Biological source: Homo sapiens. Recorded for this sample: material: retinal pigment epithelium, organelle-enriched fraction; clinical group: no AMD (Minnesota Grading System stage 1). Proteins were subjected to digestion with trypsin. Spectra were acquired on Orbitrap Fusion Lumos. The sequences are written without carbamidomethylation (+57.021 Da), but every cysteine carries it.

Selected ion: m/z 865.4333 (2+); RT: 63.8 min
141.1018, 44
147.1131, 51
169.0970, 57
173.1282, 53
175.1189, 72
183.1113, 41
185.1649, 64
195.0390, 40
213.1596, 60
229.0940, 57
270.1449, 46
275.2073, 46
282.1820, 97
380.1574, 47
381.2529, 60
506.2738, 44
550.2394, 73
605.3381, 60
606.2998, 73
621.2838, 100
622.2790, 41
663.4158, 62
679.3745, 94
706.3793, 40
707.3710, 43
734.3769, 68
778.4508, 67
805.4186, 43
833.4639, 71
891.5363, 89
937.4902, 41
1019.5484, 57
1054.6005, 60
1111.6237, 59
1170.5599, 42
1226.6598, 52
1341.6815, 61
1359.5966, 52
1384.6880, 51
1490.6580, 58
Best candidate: LSSTDDGYIDLQFKK
Reliability: 99%
Mass error: -2.9 ppm
Share of listed intensity explained: 29%
Organism: Homo sapiens
Residues whose order the peaks leave open: L1-T4, L11-F13
Annotation:
* 147.1131 = y1
* 173.1282 = a2
* 183.1113 = b2-H2O
* 270.1449 = b3-H2O
* 275.2073 = y2
* 663.4158 = y5
* 778.4508 = y6
* 891.5363 = y7
* 1054.6005 = y8
* 1111.6237 = y9
* 1226.6598 = y10
* 1341.6815 = y11